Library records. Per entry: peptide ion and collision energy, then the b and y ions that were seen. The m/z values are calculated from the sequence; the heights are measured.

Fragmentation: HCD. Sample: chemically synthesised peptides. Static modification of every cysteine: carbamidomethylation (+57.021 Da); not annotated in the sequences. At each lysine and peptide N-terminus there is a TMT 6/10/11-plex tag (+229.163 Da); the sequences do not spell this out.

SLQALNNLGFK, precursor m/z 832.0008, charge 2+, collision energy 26
317.202 46 b1
376.276 74 y1
430.286 58 b2
523.344 25 y2
558.345 80 b3
580.366 100 y3
629.382 68 b4
673.903 5 y10++
693.450 35 y4
742.466 79 b5
807.493 41 y5
856.509 42 b6
921.536 76 y6
970.552 39 b7
1034.620 54 y7
1083.636 55 b8
1105.657 59 y8
1140.657 22 b9
1233.715 45 y9
1287.726 35 b10
1346.799 24 y10

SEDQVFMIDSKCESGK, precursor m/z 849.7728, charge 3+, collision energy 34
317.202 6 b1
376.276 53 y1
433.297 12 y2
446.245 12 b2
520.329 12 y3
561.272 53 b3
583.834 6 y6++
627.350 100 y7++
649.372 6 y4
684.863 12 y8++
689.330 24 b4
741.405 6 y9++
788.399 24 b5
806.926 6 y10++
809.402 12 y5
869.958 6 b11++
880.460 12 y11++
929.994 6 y12++
935.467 12 b6
994.023 18 y13++
1294.619 12 b9

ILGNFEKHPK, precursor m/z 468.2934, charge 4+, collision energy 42
237.168 18 y2++
305.697 3 y3++
343.254 35 b1
376.276 71 y1
456.338 23 b2
473.328 100 y2
484.326 6 y4++
513.360 24 b3
548.848 4 y5++
610.387 6 y3
622.382 6 y6++
627.403 34 b4
630.889 21 b7++
699.419 2 b8++
707.914 3 y8++
764.456 3 y9++
774.471 7 b5
903.514 9 b6

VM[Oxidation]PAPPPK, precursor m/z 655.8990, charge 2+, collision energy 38
329.239 43 b1
334.221 11 y4++
376.276 13 y1
473.328 23 y2
476.274 22 b2
570.381 37 y3
573.327 2 b3
644.364 14 b4
667.434 100 y4
738.471 5 y5
835.524 11 y6
982.559 1 y7